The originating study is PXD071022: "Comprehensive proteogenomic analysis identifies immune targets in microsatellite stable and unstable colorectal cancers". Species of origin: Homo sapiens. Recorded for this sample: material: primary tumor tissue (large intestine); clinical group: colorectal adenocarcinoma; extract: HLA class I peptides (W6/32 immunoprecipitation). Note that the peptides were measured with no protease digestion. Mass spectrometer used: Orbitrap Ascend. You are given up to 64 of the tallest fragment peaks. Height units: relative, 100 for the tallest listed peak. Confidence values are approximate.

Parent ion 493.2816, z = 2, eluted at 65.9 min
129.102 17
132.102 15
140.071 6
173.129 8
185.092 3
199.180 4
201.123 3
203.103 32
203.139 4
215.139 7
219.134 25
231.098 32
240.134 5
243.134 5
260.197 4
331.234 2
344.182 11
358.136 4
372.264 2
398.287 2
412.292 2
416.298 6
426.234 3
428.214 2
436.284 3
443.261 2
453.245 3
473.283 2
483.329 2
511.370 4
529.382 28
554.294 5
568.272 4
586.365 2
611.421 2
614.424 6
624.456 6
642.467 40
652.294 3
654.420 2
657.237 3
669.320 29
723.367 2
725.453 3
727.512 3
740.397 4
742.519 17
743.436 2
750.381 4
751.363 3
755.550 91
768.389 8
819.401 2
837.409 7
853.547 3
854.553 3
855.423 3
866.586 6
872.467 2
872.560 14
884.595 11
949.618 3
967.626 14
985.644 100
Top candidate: LEISNLPSL
Reliability: less likely, 30%
Not ruled out: LEKPGELSL (less likely, 25%)
More than one peptide fits the precursor and some of the fragments.
Precursor neutral mass: 984.549 Da
Ion assignments, taking the likeliest candidate: 132.102 (y1); 219.134 (y2); 743.436 (y7); 872.467 (y8); 243.134 (b2); 201.123 (y2-H2O); 215.139 (a2)
Probably mixed in: TELLIRKL (2+), giving 231.098 (b2); 260.197 (y2); 344.182 (b3); 416.298 (y3); 529.382 (y4); 642.467 (y5); 755.550 (y6); 884.595 (y7)